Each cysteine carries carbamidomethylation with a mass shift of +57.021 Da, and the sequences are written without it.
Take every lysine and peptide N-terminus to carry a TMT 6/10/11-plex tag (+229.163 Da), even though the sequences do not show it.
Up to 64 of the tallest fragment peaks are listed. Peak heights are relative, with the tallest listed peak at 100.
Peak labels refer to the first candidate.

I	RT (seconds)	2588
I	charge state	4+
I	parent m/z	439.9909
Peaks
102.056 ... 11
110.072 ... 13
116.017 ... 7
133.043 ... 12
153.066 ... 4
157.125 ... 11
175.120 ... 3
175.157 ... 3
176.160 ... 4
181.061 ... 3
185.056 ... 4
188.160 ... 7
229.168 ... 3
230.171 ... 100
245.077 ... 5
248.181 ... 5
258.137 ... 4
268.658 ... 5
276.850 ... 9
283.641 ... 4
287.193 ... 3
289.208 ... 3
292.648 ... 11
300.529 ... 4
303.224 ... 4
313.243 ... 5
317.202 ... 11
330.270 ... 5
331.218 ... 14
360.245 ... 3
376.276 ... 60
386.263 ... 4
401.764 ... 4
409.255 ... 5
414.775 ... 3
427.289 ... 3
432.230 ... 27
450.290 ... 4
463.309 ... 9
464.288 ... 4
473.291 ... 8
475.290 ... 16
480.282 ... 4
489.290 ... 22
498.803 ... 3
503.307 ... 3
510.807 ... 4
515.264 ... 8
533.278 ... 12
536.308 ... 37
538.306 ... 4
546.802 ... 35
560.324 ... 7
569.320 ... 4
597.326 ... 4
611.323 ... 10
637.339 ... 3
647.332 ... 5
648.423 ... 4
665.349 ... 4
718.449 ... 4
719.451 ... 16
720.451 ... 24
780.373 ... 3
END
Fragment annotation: imm E = 102.056, imm C(cam) = 133.043, whole tag = 230.171, y(2)++ = 268.658, a(1)+ = 289.208, b(1)+ = 317.202, y(1)+ = 376.276, b(2)+ = 432.230, b(5)-H2O++ = 480.282, b(5)++ = 489.290, b(3)-H2O+ = 515.264, b(3)+ = 533.278, y(2)+ = 536.308, b(6)++ = 546.802, int SKD = 560.324, y(5)++ = 569.320, b(7)++ = 611.323, y(3)+ = 665.349, y(4)+ = 780.373
Sequences that fit:
#1 SDTSKDECK [99%]
Mods: only the fixed ones
Precursor error: +3.6 ppm
Matched intensity: 58%
Bond coverage: 8 of 8
Source protein: Serotransferrin (TF, A0ABI7XZV6)
Organism: Felis catus
Observed mass: 1755.934 Da
Order taken from the database: none

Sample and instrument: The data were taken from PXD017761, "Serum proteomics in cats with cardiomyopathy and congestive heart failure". Species: Felis catus. The sample: material: serum. Digestion: trypsin. Tandem mass spectra were obtained on Q Exactive.